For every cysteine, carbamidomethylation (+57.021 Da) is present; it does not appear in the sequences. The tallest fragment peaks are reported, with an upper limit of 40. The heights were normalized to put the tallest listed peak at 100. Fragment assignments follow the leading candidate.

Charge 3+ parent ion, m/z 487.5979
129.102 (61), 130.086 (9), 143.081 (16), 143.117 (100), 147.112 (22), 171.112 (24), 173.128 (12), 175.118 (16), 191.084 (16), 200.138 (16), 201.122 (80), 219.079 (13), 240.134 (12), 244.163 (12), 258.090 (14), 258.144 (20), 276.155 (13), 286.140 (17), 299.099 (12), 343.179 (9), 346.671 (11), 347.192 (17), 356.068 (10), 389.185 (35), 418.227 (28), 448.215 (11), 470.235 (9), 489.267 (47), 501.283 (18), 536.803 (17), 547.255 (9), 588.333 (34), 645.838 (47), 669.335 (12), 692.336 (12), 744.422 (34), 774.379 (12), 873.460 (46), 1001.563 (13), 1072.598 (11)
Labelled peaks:
ion	m/z
y1 +K	147.112
y2 +E	276.155
y3 +A	347.192
y4 +A	418.227
y5 +A	489.267
y6 +V	588.333
y8 +GV	744.422
y10 +KE	1001.563
y10^2	501.283
y11 +A	1072.598
y11^2	536.803
y13^2 +SM	645.838
b2 +GL	171.112
b3 +S	258.144
b4 +M	389.185
b8	774.379
y1-H2O	129.102
y1-NH3	130.086
b3-H2O	240.134
a2	143.117
internal AA	143.081
internal LS-CO	173.128
internal SM-CO	191.084
internal AK	200.138
internal LS	201.122
internal SM	219.079
internal EGV	286.140
Call: GLSMAKEGVVAAAEK (99%)
Chemical formula: C62H109N17O21S
Theoretical neutral mass: 1459.7705 Da
Error: +1.0 ppm
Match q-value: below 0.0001
Protein's organism: Mus musculus
Neutral mass: 1459.772 Da

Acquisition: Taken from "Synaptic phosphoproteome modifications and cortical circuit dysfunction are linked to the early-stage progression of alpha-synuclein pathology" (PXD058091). Source species: Mus musculus. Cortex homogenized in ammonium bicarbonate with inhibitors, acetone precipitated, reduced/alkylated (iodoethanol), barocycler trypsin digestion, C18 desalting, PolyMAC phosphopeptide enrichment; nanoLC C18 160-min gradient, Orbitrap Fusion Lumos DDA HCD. The sample: strain: C57; material: sensorimotor cortex homogenate; treatment: alpha-synuclein preformed fibrils; time: 3 months post-injection; extract: phosphopeptide enrichment (PolyMAC). Digestion protease: trypsin. Run on Orbitrap Fusion Lumos, fragmented with HCD.